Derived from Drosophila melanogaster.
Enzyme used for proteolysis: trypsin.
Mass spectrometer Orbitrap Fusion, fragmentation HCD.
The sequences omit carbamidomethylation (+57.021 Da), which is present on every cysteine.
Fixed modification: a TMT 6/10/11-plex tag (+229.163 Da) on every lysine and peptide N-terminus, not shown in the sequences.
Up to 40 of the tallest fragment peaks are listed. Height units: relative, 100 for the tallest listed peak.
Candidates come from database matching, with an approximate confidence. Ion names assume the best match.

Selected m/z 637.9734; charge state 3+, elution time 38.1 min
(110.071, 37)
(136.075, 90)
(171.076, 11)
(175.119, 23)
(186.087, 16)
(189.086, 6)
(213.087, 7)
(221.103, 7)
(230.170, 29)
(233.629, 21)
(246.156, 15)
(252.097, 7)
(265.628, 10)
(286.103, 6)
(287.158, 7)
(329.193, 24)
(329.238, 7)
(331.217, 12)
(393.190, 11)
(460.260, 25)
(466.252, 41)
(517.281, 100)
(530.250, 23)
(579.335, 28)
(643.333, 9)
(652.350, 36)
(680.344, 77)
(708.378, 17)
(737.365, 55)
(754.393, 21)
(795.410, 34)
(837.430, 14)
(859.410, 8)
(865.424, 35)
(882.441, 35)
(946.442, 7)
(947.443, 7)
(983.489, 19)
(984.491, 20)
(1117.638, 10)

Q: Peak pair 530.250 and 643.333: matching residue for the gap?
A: The distance between the peaks is 113.083, which fits the residue mass of leucine or isoleucine (L/I), 113.084.

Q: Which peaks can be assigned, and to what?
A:
175.119 → y(1)+ +R
246.156 → y(2)+ +A
393.190 → y(3)+ +M[+15.9949]
530.250 → y(4)+ +H
265.628 → y(4)++
643.333 → y(5)+ +I
859.410 → y(7)+ +SE
946.442 → y(8)+ +S
331.217 → b(1)+ +T
460.260 → b(2)+ +E
517.281 → b(3)+ +G
680.344 → b(4)+ +Y
737.365 → b(5)+ +G
865.424 → b(6)+ +Q
329.193 → y(3)-CH4SO+
466.252 → y(4)-CH4SO+
233.629 → y(4)-CH4SO++
579.335 → y(5)-CH4SO+
708.378 → y(6)-CH4SO+
795.410 → y(7)-CH4SO+
882.441 → y(8)-CH4SO+
983.489 → y(9)-CH4SO+
652.350 → a(4)+
837.430 → a(6)+
171.076 → internal TS-H2O
186.087 → internal GQ
189.086 → internal TS
110.071 → Imm-H
136.075 → Imm-Y
230.170 → whole tag
947.443 → y(8)+ M+1
984.491 → y(9)-CH4SO+ M+1

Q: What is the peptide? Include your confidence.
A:
- TEGYGQTSSEIHM[+15.9949]AR [0.99]

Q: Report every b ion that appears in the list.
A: b1, b2, b3, b4, b5 and b6.

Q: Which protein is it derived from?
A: Vitellogenin receptor Yl (yl, P98163), residues 1597 to 1611; the same sequence is also encoded elsewhere (other genes: 1).

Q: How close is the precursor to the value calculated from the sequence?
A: m/z (calc) = 637.9738; error = -0.6 ppm.